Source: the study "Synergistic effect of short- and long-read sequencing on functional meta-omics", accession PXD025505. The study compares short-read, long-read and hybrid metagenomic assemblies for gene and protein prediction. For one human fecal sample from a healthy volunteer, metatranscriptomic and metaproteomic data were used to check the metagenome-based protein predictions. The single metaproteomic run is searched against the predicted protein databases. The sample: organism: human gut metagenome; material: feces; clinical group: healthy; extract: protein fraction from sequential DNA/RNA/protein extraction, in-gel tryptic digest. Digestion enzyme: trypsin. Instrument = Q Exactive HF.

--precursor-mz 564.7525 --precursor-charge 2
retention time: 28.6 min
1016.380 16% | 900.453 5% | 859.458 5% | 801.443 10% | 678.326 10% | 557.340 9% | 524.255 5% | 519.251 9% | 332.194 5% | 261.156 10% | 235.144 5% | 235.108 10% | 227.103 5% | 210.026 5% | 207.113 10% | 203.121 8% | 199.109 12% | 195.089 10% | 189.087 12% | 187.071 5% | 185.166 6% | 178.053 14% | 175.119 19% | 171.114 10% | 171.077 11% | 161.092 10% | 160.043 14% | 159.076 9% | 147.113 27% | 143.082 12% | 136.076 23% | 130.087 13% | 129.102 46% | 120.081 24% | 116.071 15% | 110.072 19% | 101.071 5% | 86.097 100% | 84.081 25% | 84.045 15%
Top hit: STDFNMTANK
Confidence: 99%
Mods: none
Calculated mass: 1127.4917 Da
Precursor error: -1.1 ppm
Intensity explained: 33%
Bond coverage: 5 of 9
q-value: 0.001
Order not shown by the fragments: S1-T2, D3-F4, N5-T7
Peak labels: 147.113 -> y1 +K; 261.156 -> y2 +N; 332.194 -> y3 +A; 678.326 -> y6 +NMT; 189.087 -> b2 +ST; 129.102 -> y1-18; 130.087 -> y1-17; 171.077 -> b2-18; 161.092 -> a2; 84.081 -> K-17 immonium; 120.081 -> F immonium